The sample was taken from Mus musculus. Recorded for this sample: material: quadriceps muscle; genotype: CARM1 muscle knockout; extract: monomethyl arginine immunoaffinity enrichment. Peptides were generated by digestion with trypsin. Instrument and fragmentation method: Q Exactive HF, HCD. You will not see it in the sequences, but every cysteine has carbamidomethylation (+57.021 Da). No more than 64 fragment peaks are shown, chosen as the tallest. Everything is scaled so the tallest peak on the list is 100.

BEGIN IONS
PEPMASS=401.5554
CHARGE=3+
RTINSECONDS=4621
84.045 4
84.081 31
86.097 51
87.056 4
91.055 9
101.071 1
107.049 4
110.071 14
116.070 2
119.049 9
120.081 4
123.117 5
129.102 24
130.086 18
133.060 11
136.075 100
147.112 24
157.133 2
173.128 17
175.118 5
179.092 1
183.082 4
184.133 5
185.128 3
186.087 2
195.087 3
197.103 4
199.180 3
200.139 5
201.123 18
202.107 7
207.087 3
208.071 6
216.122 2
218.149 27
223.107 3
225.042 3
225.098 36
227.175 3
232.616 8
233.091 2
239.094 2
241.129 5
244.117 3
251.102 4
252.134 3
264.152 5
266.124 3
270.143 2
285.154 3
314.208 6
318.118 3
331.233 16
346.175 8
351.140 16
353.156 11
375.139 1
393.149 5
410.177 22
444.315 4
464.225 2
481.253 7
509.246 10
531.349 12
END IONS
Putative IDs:
1. SHQGVYSLLAK (prob. 99%)
Calculated monoisotopic mass: 1201.6455 Da
Error: -1.0 ppm
Source protein: Titin (Ttn, A2ASS6)
Position in protein: 18377-18387
Organism: Mus musculus
Neutral mass: 1201.644 Da
Order not fixed by the main ion series: S1-H2
Assigned peaks: {"immonium Y": 136.075, "immonium L/I": 86.097, "b2": 225.098, "immonium K-NH3": 84.081, "y2": 218.149, "y1": 147.112, "y1-H2O": 129.102, "b4": 410.177, "y2-NH3": 201.123, "y1-NH3": 130.086, "y3": 331.233, "immonium H": 110.071, "y5": 531.349, "b3": 353.156, "b5": 509.246, "a5": 481.253, "y3-NH3": 314.208, "b4-NH3": 393.149, "y2-H2O": 200.139, "a2": 197.103, "immonium Q-NH3": 84.045, "internal YS": 251.102, "y4": 444.315, "internal LL-CO": 199.180, "internal LL": 227.175, "internal QGV": 285.154, "b2-H2O": 207.087, "internal YS-CO": 223.107, "internal HQ": 266.124, "internal LA": 185.128, "internal LA-CO": 157.133, "internal YS-H2O": 233.091, "internal QG": 186.087, "immonium Q": 101.071}